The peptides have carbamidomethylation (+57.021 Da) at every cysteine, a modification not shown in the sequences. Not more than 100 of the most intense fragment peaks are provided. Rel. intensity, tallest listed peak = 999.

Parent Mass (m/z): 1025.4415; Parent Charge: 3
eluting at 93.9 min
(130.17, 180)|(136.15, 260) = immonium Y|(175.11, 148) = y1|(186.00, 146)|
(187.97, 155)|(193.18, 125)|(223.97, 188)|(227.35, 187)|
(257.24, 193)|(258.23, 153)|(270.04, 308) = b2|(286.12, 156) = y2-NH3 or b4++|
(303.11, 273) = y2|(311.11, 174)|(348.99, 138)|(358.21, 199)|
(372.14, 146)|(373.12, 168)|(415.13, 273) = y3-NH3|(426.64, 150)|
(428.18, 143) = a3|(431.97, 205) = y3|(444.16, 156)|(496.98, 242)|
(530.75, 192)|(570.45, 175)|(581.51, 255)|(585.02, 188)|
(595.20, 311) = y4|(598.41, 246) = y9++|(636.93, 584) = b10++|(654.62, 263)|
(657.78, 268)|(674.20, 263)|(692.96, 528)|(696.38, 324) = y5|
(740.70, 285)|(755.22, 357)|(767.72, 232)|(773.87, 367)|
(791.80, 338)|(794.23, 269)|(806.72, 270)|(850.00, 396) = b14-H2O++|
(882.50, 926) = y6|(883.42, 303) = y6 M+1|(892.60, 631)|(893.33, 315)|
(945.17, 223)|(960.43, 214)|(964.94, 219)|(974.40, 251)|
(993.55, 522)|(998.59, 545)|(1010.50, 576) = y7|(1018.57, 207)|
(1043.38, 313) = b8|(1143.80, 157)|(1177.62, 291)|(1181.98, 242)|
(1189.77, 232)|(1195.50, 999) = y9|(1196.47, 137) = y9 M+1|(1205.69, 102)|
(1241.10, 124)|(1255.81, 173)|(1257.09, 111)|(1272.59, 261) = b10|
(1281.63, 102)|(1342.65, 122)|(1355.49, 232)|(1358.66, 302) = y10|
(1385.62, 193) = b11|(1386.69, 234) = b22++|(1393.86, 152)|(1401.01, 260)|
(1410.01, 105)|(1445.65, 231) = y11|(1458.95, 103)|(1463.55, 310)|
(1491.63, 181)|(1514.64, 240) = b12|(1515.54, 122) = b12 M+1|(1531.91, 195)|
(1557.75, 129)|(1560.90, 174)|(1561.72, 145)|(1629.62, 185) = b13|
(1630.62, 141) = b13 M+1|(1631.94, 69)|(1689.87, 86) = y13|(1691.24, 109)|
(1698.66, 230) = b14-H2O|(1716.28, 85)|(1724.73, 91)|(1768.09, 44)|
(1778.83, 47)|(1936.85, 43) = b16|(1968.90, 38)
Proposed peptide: (+42.01)-LNWDDRSNNDLEDSYGQQWTYEQR (moderate)
Measured neutral mass: 3073.303 Da

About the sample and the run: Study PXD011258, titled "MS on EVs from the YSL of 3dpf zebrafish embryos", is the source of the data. The sample was obtained from Danio rerio. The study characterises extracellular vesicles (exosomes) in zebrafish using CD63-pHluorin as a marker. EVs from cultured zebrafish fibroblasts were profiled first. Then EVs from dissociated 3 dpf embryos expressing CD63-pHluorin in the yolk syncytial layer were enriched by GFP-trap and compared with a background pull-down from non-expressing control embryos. Sample details: material: extracellular vesicles. The protein sample was treated with trypsin for digestion. The fragmentation method was HCD, and the measurements were made on LTQ Orbitrap. The fragment scans are low resolution (about ±0.5 m/z).